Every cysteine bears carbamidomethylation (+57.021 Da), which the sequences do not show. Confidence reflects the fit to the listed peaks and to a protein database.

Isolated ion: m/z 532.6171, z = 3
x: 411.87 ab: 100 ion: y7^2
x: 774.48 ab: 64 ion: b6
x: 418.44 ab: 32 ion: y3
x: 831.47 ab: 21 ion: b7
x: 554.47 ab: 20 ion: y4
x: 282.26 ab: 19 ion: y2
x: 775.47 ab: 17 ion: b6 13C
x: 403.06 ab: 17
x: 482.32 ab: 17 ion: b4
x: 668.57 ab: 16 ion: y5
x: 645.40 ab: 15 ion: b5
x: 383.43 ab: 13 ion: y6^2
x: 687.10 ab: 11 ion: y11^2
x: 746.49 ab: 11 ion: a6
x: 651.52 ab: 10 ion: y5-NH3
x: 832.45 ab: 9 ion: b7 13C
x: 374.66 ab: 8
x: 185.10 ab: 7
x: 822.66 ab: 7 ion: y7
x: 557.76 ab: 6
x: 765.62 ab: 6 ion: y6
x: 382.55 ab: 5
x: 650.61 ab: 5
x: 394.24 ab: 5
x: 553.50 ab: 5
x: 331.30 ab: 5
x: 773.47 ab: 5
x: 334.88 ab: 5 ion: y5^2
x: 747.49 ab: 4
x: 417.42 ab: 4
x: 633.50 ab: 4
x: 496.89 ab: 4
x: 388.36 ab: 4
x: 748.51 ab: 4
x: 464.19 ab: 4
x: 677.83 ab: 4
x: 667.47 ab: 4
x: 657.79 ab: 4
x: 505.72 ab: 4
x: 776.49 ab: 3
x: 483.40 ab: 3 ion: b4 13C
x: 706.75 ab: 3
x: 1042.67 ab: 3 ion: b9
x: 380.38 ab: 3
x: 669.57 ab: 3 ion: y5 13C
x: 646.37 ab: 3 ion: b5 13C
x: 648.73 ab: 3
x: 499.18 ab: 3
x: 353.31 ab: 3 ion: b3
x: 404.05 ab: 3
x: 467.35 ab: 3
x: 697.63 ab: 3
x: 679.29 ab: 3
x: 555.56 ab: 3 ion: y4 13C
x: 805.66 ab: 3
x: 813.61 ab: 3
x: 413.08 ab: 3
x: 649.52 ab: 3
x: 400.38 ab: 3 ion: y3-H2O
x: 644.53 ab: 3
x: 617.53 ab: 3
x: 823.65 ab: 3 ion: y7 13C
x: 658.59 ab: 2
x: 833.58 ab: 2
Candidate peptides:
1. GR[+10.0083]EEYEGPNK[+8.0142]K[+8.0142]PR[+10.0083] [99%]
Mods: a heavy SILAC label on R2, a heavy SILAC label on K10, a heavy SILAC label on K11 and a heavy SILAC label on R13
Bonds covered: 10 of 12
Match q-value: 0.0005
Species: Mus musculus
Observed mass: 1594.829 Da
Order not fixed by the main ion series: G1-R2, P12-R13

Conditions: Species of origin: Mus musculus. The sample: material: embryonic stem cells; silac mix: empty vector IP (light) vs Tet1 FLAG IP (heavy). Proteins were digested with trypsin. Which instrument and fragmentation? LTQ Orbitrap Velos and CID. Expect fragment mass errors of up to 0.5 m/z.